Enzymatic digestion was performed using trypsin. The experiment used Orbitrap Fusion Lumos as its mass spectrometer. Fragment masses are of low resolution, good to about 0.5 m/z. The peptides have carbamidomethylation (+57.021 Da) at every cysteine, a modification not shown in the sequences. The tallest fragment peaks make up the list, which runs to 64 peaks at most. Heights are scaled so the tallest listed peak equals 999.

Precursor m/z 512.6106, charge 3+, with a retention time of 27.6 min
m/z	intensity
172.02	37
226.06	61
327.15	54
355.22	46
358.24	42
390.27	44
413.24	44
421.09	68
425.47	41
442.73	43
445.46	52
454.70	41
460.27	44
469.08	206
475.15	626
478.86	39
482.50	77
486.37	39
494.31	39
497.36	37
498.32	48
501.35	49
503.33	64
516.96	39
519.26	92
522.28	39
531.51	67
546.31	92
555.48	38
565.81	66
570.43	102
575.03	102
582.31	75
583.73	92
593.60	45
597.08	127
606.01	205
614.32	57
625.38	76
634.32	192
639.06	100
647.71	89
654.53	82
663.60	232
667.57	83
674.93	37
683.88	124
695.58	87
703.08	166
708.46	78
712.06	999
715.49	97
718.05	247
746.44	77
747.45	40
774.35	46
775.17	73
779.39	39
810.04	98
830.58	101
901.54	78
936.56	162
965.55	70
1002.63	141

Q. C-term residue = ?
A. K = lysine.

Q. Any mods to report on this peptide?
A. Nope.

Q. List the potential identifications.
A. IPDAHTADALIRDK, 0.99

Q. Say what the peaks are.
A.
y13++: 712.06
y13+++: 475.15
y12++: 663.60
y11++: 606.01
y13-H2O++: 703.08
y9: 1002.63
y11-H2O++: 597.08
y10++: 570.43
y7: 830.58
y6: 715.49
b13++: 695.58
y12-H2O++: 654.53
y8: 901.54
y4: 531.51
b10++: 503.33

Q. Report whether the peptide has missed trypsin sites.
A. Total missed: 1 (after R12).